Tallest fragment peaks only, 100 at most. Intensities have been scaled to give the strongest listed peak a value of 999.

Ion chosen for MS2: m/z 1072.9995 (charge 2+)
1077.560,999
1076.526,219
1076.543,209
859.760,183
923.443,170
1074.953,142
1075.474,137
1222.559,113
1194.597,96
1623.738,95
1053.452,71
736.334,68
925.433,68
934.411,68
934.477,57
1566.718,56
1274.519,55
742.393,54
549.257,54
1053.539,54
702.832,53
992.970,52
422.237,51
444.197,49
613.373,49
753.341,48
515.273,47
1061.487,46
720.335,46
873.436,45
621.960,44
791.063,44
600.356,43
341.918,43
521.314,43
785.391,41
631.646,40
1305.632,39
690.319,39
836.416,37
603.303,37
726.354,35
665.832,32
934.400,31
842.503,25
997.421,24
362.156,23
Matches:
1. YISSAGENEGTLSDEAVFQK - 0.90
Formula: C92H141N23O36
Calculated monoisotopic mass: 2143.9910 Da
Cleavages seen: 7 of 19
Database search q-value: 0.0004
Precursor neutral mass: 2143.984 Da
Order taken from the database: Y1-A5, E7-E9, G10-L12, D14-A16, F18-K20
Annotation: y3 at 422.237, y4 at 521.314, b7-H2O at 690.319, y7 at 836.416, y8 at 923.443, y11 at 1194.597, b12 at 1222.559, y12-H2O at 1305.632, y14 at 1566.718, y15 at 1623.738

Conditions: Biological source: Arabidopsis thaliana. Conditions of this sample: extract: IgG bead affinity purification, in-gel tryptic digest. The digestion used trypsin. The mass spectrometer used for acquisition was maXis.